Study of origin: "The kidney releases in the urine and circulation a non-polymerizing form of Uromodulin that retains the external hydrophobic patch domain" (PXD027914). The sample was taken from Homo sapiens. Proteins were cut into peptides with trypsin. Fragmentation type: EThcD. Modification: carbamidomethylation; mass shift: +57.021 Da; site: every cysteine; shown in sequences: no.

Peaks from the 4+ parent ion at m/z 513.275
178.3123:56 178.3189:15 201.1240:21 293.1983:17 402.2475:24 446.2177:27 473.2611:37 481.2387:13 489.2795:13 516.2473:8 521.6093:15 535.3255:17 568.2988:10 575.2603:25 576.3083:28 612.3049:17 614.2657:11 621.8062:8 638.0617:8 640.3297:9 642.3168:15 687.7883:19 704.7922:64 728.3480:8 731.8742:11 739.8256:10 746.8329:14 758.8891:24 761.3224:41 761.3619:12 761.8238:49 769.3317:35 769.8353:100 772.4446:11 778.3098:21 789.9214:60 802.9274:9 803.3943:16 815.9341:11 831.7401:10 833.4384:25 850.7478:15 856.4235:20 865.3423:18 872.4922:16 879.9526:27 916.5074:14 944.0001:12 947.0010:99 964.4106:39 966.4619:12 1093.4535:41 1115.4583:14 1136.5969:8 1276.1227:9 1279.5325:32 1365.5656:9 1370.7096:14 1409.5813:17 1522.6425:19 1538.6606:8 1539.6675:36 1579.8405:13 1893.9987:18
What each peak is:
c(2) 293.1983
y(4) 402.2475
z(5) 473.2611
y(5) 489.2795
c(4) 535.3255
z(11)++ 568.2988
y(11)++ 576.3083
c(10)++ 640.3297
b(12)++ 731.8742
z(14)++ 758.8891
z(8) 772.4446
c(13)++ 789.9214
c(14)++ 833.4384
z(16)++ 879.9526
c(7) 916.5074
z(17)++ 944.0001
c(17)++ 947.0010
z(11)+H 1136.5969
z(13)+H 1370.7096
Rank 1: FKELFHPYAESLVSGIGR (0.99)
Formula: C96H144N24O26 | Theoretical neutral mass: 2049.0684 Da | Cleavages seen: 9 of 17 | Protein match: Apolipoprotein A-V (APOA5, Q6Q788)